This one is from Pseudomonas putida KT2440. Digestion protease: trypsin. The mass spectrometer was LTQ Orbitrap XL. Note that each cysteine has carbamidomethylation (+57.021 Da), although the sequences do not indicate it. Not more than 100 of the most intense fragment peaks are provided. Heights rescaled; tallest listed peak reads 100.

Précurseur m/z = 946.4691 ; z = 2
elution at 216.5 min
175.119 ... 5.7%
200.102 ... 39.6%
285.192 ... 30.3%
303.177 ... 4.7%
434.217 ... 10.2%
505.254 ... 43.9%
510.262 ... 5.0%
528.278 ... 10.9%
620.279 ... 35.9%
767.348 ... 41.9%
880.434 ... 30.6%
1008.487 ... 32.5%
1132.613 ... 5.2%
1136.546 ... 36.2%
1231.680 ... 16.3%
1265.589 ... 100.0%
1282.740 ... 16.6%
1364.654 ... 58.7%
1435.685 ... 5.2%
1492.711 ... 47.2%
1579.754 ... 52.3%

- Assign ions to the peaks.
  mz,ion
1265.589,y(10)
1364.654,y(11)
1579.754,y(14)
1492.711,y(13)
505.254,y(4)
767.348,y(6)
200.102,b(3)
1136.546,y(9)
620.279,y(5)
1008.487,y(8)
880.434,y(7)
528.278,b(7)
434.217,y(3)
175.119,y(1)
1435.685,y(12)
510.262,b(7)-H2O
303.177,y(2)

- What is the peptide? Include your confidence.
  AAGLSGAVEQQLFDAMQR (firm, 99%)

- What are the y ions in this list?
  y1, y2, y3, y4, y5, y6, y7, y8, y9, y10, y11, y12, y13 and y14.

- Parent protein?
  ATP phosphoribosyltransferase regulatory subunit (hisZ, Q88DD7), residues 175 to 192.

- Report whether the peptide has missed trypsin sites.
  No site was missed.

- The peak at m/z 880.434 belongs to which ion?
  The ion y(7) accounts for m/z 880.434: the last 7 residues (LFDAMQR), charge 1+.